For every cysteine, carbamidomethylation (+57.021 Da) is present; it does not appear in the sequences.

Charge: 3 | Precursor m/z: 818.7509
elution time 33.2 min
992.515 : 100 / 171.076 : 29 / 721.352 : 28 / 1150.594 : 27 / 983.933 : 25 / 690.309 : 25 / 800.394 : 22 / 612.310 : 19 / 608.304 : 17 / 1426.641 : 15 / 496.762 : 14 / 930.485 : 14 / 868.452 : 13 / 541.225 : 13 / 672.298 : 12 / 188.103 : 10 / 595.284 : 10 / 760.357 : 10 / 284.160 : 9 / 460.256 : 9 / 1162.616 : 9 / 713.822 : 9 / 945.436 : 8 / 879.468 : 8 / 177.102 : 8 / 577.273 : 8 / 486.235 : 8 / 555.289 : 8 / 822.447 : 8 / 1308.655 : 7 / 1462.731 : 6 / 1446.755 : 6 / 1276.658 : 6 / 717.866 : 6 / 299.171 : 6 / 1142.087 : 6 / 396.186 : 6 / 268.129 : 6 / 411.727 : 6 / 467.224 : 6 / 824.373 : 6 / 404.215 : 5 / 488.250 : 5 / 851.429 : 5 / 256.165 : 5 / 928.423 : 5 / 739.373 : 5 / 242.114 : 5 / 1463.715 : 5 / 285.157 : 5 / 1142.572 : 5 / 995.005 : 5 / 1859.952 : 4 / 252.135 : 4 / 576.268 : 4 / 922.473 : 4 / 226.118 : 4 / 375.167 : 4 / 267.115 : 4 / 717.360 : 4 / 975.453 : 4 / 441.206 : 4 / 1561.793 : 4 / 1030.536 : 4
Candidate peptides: {"GPPGSAGAP(+15.99)GKDGLNGLP(+15.99)GPIGPP(+15.99)GP(+15.99)R": 0.50, "GPPGSAGAP(+15.99)GKDGLNGLP(+15.99)GPIGP(+15.99)P(+15.99)GPR": 0.25}
Measured neutral mass: 2453.231 Da
Fragment ions, taking the likeliest candidate:
171.076,int P(+15.99)G
242.114,int PGS
252.135,b(3)
268.129,int P(+15.99)GP
284.160,int GLP(+15.99)
285.157,int GLN
299.171,int P(+15.99)GK
396.186,b(5)
411.727,y(8)^2+
441.206,y(4)-NH3
467.224,b(6)
488.250,y(10)-NH3^2+
496.762,y(10)^2+
555.289,y(5)
577.273,b(8)-H2O
595.284,b(8)
612.310,y(6)
822.447,y(8)
879.468,y(9)
930.485,y(19)^2+
992.515,y(10)
1150.594,y(25)^2+
1162.616,y(12)
1276.658,y(13)
1446.755,y(15)
1462.731,b(17)
1561.793,y(16)
1859.952,y(19)

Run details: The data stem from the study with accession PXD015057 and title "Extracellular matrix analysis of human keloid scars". The biological source of the sample is Homo sapiens. Digest: trypsin. Instrument | Q Exactive.